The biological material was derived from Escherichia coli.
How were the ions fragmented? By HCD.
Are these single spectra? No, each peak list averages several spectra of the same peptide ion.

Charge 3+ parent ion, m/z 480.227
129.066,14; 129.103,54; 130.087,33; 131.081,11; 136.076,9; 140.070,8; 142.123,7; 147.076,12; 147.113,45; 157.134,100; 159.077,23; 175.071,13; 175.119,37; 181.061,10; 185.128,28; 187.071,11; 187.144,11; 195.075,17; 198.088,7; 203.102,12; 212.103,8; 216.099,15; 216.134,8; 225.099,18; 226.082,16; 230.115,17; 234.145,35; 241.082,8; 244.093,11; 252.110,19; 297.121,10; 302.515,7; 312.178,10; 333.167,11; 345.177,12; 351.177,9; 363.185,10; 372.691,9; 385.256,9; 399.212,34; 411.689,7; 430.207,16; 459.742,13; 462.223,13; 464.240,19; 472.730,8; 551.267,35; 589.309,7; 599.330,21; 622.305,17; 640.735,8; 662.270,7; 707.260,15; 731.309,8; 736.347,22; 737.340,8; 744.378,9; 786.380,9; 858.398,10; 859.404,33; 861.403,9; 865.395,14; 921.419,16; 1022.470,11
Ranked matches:
1. AISSSQENASTESK - secure, 99%
Matched intensity: 41% | Protein's organism: Escherichia coli
Assigned peaks:
129.103 y1-18
130.087 y1-17
147.113 y1
157.134 a2
185.128 b2
216.134 y2-18
234.145 y2
345.177 y3-18
363.185 y3
464.240 y4
551.267 y5
622.305 y6
736.347 y7
737.340 y7 M+1
865.395 y8